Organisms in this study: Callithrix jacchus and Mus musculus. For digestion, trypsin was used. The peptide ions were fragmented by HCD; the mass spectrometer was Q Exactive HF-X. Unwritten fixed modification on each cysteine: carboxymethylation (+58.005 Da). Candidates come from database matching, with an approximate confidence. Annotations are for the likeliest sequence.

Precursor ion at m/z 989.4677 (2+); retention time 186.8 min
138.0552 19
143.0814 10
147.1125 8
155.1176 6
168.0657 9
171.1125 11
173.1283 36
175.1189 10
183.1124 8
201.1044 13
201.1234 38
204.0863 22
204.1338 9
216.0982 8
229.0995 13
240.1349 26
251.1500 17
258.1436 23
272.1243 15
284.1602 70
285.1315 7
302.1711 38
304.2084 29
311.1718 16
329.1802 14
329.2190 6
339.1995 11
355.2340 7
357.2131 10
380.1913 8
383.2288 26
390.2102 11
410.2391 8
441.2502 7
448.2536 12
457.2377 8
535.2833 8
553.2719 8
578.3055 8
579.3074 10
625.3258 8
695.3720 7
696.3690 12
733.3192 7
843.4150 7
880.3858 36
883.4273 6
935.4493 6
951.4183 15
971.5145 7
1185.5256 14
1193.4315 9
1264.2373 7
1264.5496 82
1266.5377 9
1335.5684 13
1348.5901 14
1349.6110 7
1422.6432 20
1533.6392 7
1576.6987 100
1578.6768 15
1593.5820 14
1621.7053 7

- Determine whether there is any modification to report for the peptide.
  No modification to report.

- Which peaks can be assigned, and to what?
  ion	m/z
y1	147.1125
b2	171.1125
y2	204.1338
b3-H2O	240.1349
b3	258.1436
int. ASVA	329.1802
a4	329.2190
b4-H2O	339.1995
b4	357.2131
b5-H2O	410.2391
y4	448.2536
y5	535.2833
b7-H2O	625.3258
b8-H2O	696.3690
y8	880.3858
y9	951.4183
y12	1264.5496
y15-NH3	1533.6392
y16	1621.7053

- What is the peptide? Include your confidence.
  VASVAQSAPSEAPSCSPFGK
Probability: 99%

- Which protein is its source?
  55 kDa erythrocyte membrane protein (MPP1, B0KWU3, Callithrix jacchus), residues 228 to 247.

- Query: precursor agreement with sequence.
  Referenced to the computed m/z of 989.4648, the error is +3.0 ppm.

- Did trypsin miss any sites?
  None present.

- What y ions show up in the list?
  y1, y2, y4, y5, y8, y9, y12 and y16.